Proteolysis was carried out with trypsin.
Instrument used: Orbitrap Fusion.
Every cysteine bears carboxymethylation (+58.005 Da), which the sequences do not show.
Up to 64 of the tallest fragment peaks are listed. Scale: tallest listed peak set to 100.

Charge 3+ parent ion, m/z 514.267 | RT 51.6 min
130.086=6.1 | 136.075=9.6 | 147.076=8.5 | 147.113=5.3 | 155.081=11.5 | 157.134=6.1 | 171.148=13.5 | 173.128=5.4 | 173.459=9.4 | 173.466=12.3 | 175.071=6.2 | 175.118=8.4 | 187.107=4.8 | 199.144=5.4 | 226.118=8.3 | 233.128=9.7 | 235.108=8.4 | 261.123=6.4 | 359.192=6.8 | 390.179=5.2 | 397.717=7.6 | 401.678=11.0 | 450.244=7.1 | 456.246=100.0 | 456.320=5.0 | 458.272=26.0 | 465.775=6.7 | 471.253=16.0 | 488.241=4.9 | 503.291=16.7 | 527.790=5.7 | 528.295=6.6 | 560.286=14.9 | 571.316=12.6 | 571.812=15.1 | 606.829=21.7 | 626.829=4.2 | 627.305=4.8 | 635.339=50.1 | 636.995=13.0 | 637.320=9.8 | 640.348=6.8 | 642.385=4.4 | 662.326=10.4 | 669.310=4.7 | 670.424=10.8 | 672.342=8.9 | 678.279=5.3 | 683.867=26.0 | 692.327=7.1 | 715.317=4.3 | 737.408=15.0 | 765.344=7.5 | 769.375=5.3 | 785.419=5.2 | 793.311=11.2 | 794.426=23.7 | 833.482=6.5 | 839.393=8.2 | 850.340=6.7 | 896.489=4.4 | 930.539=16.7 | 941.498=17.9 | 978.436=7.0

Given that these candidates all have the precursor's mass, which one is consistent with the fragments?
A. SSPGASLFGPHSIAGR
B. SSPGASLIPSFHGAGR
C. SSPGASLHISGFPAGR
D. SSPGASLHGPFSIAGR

A

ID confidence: 0.99
Annotation:
y1: 175.12
y5: 503.29
y6: 640.35
y7: 737.41
y8: 794.43
y8 2+: 397.72
y9: 941.50
y9 2+: 471.25
y10 2+: 527.79
y11 2+: 571.32
y12 2+: 606.83
y13 2+: 635.34
y14 2+: 683.87
y14 3+: 456.25
b2: 175.07
y13-NH3 2+: 626.83
a2: 147.08
internal PGA: 226.12
y10 2+ isotope: 528.30